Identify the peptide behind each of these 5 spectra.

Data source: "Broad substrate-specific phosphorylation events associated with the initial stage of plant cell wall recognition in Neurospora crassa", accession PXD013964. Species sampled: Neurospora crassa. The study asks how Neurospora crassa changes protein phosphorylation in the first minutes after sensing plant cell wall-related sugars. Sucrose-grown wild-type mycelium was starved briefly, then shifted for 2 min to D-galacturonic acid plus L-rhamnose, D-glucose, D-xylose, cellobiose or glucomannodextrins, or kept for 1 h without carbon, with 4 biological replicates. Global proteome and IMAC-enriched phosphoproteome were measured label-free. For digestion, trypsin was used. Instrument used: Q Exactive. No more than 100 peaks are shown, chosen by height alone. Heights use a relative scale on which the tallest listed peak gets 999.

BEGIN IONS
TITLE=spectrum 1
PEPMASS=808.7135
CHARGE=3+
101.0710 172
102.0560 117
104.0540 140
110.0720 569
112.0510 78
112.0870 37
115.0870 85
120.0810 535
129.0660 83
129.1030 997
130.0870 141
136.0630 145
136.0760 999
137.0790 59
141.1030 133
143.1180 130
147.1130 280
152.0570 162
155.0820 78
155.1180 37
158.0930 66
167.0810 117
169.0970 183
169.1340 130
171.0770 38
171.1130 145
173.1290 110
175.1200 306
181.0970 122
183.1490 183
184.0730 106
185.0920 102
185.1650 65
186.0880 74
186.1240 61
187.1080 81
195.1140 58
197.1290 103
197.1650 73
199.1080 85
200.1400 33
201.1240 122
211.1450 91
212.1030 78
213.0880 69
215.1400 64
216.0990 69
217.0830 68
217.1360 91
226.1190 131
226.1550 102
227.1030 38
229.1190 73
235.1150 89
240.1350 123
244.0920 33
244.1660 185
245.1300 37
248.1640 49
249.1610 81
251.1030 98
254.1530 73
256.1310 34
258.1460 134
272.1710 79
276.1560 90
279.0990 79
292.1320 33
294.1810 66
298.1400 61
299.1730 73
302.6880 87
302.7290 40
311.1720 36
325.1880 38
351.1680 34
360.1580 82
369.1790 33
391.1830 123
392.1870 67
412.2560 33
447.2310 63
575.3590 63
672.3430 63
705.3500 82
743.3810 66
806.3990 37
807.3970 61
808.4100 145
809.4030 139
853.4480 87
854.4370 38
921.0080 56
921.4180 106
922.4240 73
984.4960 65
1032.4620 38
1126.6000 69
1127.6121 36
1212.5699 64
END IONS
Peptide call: KVAYLYDMLDYQDTTNVDEK
Probability correct: 99%
Alternatives: n/a
Mods: none
Matched intensity: 36%
Annotation: 136.0760 = imm(Y); 129.1030 = y1-H2O; 147.1130 = y1; 101.0710 = imm(Q); 130.0870 = y1-NH3; 104.0540 = imm(M); 258.1460 = y2-H2O; 141.1030 = b3-H2O^2; 391.1830 = y3; 102.0560 = imm(E); 921.4180 = y8; 211.1450 = b2-NH3; 276.1560 = y2; 853.4480 = b7; 360.1580 = internal DML; 705.3500 = y6; 922.4240 = y8 iso1; 392.1870 = y3 iso1; 984.4960 = b8; 1212.5699 = prec^2; 575.3590 = b5; 137.0790 = imm(Y) iso1; 806.3990 = y7

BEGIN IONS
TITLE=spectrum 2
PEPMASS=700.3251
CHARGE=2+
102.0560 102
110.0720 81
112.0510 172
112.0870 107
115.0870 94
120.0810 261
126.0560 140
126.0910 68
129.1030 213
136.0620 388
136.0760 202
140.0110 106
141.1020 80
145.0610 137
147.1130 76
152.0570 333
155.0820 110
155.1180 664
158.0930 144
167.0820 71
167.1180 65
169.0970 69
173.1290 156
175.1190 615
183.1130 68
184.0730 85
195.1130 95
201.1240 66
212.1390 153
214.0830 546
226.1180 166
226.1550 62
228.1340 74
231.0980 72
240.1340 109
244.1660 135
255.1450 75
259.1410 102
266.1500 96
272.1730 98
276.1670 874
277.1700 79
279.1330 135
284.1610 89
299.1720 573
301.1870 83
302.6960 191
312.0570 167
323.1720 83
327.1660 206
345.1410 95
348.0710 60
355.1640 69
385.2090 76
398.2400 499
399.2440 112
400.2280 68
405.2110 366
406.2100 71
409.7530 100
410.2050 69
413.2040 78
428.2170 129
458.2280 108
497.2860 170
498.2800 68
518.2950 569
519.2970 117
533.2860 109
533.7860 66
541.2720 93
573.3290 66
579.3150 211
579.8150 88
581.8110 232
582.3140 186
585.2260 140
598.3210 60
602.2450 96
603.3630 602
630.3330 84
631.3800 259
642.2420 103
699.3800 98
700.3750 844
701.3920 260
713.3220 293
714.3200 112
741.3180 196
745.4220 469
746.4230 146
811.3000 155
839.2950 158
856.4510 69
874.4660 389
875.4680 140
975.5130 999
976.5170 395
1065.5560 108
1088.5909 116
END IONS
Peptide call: SGS(+79.97)ITENIIETR
Probability correct: 99%
Alternatives: n/a
Mods: phosphorylation on S3
Matched intensity: 41%
Annotation: 975.5130 = y8; 276.1670 = y2; 175.1190 = y1; 518.2950 = y4; 214.0830 = b3-H3PO4; 745.4220 = y6; 976.5170 = y8 iso1; 874.4660 = y7; 405.2110 = y3; 631.3800 = y5; 579.3150 = y10-H3PO4^2; 327.1660 = b4-H3PO4; 312.0570 = b3; 746.4230 = y6 iso1; 158.0930 = y1-NH3; 875.4680 = y7 iso1; 145.0610 = b2; 428.2170 = b5-H3PO4; 519.2970 = y4 iso1; 1088.5909 = y9; 458.2280 = internal ITEN; 112.0870 = imm(R-NH3); 259.1410 = y2-NH3; 102.0560 = imm(E); 345.1410 = internal TEN; 579.8150 = y10-H3PO4^2 iso1; 277.1700 = y2 iso1; 856.4510 = y7-H2O

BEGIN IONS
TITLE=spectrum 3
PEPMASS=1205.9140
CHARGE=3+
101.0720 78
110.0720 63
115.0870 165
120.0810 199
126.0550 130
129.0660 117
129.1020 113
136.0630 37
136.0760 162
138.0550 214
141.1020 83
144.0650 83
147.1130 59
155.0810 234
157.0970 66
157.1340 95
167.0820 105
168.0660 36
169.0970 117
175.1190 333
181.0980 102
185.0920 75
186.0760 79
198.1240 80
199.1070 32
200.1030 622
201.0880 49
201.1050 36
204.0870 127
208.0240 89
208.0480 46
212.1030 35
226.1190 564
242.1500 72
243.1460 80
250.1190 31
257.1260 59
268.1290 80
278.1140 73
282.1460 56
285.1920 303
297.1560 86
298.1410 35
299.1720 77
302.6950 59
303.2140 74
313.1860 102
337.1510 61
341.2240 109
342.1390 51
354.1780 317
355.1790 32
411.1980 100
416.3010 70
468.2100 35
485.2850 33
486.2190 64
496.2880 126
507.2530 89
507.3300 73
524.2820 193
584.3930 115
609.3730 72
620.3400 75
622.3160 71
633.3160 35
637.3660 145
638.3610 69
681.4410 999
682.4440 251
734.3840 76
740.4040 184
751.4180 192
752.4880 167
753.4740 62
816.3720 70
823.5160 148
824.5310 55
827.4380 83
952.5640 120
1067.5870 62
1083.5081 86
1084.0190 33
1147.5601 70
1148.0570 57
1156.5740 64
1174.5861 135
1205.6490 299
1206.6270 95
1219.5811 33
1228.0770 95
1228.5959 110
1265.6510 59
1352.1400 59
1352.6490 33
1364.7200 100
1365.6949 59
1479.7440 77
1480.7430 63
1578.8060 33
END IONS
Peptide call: AGAIPQQGLINPTATDFEDVDVS(+79.97)EDEAAPPAIKR
Probability correct: 99%
Alternatives: n/a
Mods: phosphorylation on S23
Matched intensity: 45%
Annotation: 681.4410 = y6; 200.1030 = b3; 175.1190 = y1; 354.1780 = internal PQQ; 285.1920 = a4; 682.4440 = y6 iso1; 120.0810 = imm(F); 524.2820 = internal PQQGL; 823.5160 = y8; 637.3660 = internal PQQGLI; 952.5640 = y9; 129.0660 = b2; 584.3930 = y5; 341.2240 = y6^2; 313.1860 = b4; 411.1980 = internal PQQG; 1364.7200 = y13-H3PO4; 1228.0770 = y23-H3PO4^2; 101.0720 = a2; 299.1720 = internal QGL; 1479.7440 = y14-H3PO4; 303.2140 = y2; 507.3300 = internal PPAIK; 242.1500 = internal GAI; 416.3010 = y3; 486.2190 = internal PTATD; 1480.7430 = y14-H3PO4 iso1; 1067.5870 = y10; 1265.6510 = y12-H3PO4; 201.1050 = b3 iso1; 1578.8060 = y15-H3PO4; 355.1790 = internal PQQ iso1

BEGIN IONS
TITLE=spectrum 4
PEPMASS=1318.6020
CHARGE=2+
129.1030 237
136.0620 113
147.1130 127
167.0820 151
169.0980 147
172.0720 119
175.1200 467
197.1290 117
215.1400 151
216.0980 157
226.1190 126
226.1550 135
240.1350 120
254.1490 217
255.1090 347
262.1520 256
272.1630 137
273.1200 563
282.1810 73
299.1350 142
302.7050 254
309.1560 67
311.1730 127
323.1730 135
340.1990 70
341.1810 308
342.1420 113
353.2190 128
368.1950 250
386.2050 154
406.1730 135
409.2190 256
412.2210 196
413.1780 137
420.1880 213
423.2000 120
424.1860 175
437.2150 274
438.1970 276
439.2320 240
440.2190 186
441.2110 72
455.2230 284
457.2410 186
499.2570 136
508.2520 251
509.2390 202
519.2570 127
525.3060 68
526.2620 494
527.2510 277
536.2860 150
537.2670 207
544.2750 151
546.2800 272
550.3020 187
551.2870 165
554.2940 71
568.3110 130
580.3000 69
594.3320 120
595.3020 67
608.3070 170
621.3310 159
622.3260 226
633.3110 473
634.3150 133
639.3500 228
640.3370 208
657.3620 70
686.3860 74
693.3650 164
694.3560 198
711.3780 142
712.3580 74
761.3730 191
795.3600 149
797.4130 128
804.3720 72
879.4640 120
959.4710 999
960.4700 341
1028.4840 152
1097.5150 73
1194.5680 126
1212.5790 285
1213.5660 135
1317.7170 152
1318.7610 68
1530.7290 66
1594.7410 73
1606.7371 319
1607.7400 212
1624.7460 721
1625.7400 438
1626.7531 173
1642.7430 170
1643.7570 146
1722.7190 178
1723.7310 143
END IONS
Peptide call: GNTLASIASVPSNNPSS(+79.97)PTQSHFSR
Probability correct: 85%
Alternatives: n/a
Mods: phosphorylation on S17
Matched intensity: 53%
Annotation: 959.4710 = y8; 1624.7460 = y15-H3PO4; 273.1200 = b3; 526.2620 = b6-H2O; 633.3110 = y5; 175.1200 = y1; 1625.7400 = y15-H3PO4 iso1; 255.1090 = b3-H2O; 960.4700 = y8 iso1; 1212.5790 = y11-H3PO4; 527.2510 = b6-NH3; 546.2800 = y4; 409.2190 = y3; 262.1520 = y2; 368.1950 = b4-H2O; 439.2320 = b5-H2O; 639.3500 = b7-H2O; 254.1490 = internal LAS-H2O; 640.3370 = b7-NH3; 761.3730 = y6; 457.2410 = b5; 440.2190 = b5-NH3; 1722.7190 = y15; 1626.7531 = y15-H3PO4 iso2; 216.0980 = internal NT; 386.2050 = b4; 1028.4840 = y9-H3PO4; 544.2750 = b6; 215.1400 = internal TL; 1723.7310 = y15 iso1; 299.1350 = internal PSN; 711.3780 = b8-NH3; 413.1780 = internal PSNN; 272.1630 = internal LAS; 634.3150 = y5 iso1; 797.4130 = b9-H2O; 172.0720 = b2; 197.1290 = internal VP; 657.3620 = b7

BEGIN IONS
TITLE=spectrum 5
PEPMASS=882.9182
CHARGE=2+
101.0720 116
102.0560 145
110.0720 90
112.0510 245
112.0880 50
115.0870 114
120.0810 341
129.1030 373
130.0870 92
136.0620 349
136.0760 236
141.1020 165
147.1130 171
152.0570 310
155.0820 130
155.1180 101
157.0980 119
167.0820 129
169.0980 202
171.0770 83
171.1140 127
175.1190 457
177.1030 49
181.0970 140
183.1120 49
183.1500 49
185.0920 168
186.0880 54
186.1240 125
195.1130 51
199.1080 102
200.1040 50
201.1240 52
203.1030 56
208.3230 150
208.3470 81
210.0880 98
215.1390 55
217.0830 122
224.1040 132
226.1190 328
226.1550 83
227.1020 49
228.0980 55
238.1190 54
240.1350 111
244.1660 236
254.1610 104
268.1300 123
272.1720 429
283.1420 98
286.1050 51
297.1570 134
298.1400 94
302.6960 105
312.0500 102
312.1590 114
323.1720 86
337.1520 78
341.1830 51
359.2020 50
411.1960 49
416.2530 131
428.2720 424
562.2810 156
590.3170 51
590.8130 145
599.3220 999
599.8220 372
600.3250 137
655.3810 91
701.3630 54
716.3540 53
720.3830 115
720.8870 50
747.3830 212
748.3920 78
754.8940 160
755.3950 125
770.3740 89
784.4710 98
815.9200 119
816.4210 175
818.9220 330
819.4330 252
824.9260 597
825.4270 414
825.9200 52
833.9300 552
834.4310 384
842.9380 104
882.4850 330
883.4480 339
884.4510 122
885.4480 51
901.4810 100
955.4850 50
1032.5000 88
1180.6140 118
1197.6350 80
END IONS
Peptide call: ASS(+79.97)LEPQASLASDRPR
Probability correct: 95%
Alternatives: n/a
Mods: phosphorylation on S3
Matched intensity: 34%
Annotation: 599.3220 = y11^2; 833.9300 = prec-H3PO4^2; 175.1190 = y1; 272.1720 = y2; 428.2720 = y3; 834.4310 = prec-H3PO4^2 iso1; 599.8220 = y11^2 iso1; 754.8940 = y14-H3PO4^2; 102.0560 = imm(E); 590.8130 = y11-NH3^2; 600.3250 = y11^2 iso2; 297.1570 = internal PQA; 755.3950 = y14-H3PO4^2 iso1; 1180.6140 = y11-NH3; 101.0720 = imm(Q); 720.3830 = y13^2; 254.1610 = y2-H2O; 901.4810 = y8; 1197.6350 = y11; 228.0980 = b3-H3PO4; 701.3630 = y6; 341.1830 = b4-H3PO4; 590.3170 = y11-H2O^2; 112.0880 = imm(R-NH3); 955.4850 = y9-NH3; 720.8870 = y13^2 iso1